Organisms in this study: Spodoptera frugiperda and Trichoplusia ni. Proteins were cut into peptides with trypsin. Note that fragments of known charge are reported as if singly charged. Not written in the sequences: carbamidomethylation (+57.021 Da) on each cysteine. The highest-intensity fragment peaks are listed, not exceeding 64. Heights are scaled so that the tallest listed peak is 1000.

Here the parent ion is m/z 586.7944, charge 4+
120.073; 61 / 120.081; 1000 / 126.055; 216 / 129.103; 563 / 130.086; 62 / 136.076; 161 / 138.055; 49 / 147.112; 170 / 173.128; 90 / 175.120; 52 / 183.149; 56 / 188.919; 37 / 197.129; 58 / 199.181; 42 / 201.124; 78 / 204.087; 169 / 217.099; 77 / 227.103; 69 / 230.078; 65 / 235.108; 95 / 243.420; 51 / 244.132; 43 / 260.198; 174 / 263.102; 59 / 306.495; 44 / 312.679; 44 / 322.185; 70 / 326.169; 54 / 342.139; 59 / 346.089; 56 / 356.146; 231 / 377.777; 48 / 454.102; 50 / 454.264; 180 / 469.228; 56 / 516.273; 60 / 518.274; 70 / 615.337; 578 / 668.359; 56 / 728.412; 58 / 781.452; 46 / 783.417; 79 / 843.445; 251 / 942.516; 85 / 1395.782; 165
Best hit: FDNDDDVKPLDKVDIPEELK
Est. probability: 0.90
Mods: none
Formula: C103H162N24O38
Calculated monoisotopic mass: 2343.1482 Da
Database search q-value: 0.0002
Taxon: Trichoplusia ni
Ions assigned:
120.073; 61 [none] / 120.081; 1000 [immonium F] / 126.055; 216 [none] / 129.103; 563 [y1-H2O] / 130.086; 62 [y1-NH3] / 136.076; 161 [none] / 138.055; 49 [none] / 147.112; 170 [y1] / 173.128; 90 [none] / 175.120; 52 [none] / 183.149; 56 [none] / 188.919; 37 [none] / 197.129; 58 [none] / 199.181; 42 [none] / 201.124; 78 [none] / 204.087; 169 [none] / 217.099; 77 [none] / 227.103; 69 [internal-PE] / 230.078; 65 [internal-DN] / 235.108; 95 [a2] / 243.420; 51 [none] / 244.132; 43 [none] / 260.198; 174 [y2] / 263.102; 59 [b2] / 306.495; 44 [none] / 312.679; 44 [none] / 322.185; 70 [none] / 326.169; 54 [internal-PLD] / 342.139; 59 [none] / 346.089; 56 [internal-DDD] / 356.146; 231 [internal-PEE] / 377.777; 48 [none] / 454.102; 50 [none] / 454.264; 180 [internal-KPLD] / 469.228; 56 [internal-IPEE] / 516.273; 60 [none] / 518.274; 70 [y4] / 615.337; 578 [y5] / 668.359; 56 [internal-PLDKVD] / 728.412; 58 [y6] / 781.452; 46 [none] / 783.417; 79 [none] / 843.445; 251 [y7] / 942.516; 85 [y8] / 1395.782; 165 [y12]